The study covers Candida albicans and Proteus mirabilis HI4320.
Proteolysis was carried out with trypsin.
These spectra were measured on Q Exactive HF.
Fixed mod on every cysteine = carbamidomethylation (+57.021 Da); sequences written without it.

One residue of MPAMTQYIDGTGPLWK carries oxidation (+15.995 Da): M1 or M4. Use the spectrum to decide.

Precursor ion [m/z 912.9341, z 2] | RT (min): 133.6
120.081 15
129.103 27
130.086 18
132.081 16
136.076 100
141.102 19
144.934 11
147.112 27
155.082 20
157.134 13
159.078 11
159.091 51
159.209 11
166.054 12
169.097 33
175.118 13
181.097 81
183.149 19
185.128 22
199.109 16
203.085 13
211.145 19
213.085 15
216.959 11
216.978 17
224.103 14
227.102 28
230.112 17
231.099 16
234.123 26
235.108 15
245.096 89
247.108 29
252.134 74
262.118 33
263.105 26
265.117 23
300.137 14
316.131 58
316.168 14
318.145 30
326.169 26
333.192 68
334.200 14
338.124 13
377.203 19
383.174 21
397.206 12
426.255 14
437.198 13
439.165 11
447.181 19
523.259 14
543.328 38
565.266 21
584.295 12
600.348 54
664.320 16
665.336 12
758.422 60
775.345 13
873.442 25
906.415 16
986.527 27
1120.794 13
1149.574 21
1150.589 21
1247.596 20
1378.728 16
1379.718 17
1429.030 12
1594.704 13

Site assignment: M1 (M[Oxidation]PAMTQYIDGTGPLWK). Supporting ion data: b2 at 245.096 and b3 at 316.131. Fit: M1, not M4.

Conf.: 0.98
Fragment assignments: 147.112 = y1 | 333.192 = y2 | 543.328 = y4 | 600.348 = y5 | 758.422 = y7 | 873.442 = y8 | 986.527 = y9 | 245.096 = b2 | 316.131 = b3 | 129.103 = y1-H2O | 130.086 = y1-NH3 | 316.168 = y2-NH3 | 181.097 = b2-CH4SO | 252.134 = b3-CH4SO | 383.174 = b4-CH4SO | 775.345 = b7-CH4SO | 300.137 = internal-PAM | 136.076 = immonium Y | 159.091 = immonium W